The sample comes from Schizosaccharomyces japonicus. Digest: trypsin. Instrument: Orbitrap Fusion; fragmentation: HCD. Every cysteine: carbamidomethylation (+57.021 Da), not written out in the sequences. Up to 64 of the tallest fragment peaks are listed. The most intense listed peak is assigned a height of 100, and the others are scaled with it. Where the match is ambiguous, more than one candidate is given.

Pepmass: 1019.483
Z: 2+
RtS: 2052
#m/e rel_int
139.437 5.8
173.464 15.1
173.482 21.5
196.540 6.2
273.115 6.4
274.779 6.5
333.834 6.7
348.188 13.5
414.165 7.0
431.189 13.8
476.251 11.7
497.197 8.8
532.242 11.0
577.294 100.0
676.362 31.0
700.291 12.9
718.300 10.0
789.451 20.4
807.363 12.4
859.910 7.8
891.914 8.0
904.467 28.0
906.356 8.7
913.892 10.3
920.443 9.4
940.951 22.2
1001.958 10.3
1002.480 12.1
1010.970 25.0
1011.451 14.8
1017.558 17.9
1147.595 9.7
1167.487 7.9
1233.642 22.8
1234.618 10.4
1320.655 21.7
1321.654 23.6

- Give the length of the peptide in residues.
  20 residues in total.

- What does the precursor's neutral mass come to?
  2036.951 Da, calculated as (m/z − 1.00728) × 2.

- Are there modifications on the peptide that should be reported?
  No reportable modification.

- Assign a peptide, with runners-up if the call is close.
  SASGQTGESSELDLVTQNSK [99%]

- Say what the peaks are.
  - y3, 348.19
- b5-NH3, 414.17
- b5, 431.19
- y4, 476.25
- b6, 532.24
- y5, 577.29
- y6, 676.36
- b8-H2O, 700.29
- b8, 718.30
- y7, 789.45
- y16-NH3(2+), 859.91
- y8, 904.47
- prec-NH3(2+), 1010.97
- y9, 1017.56
- y11, 1233.64
- y12, 1320.66
- y12+i, 1321.65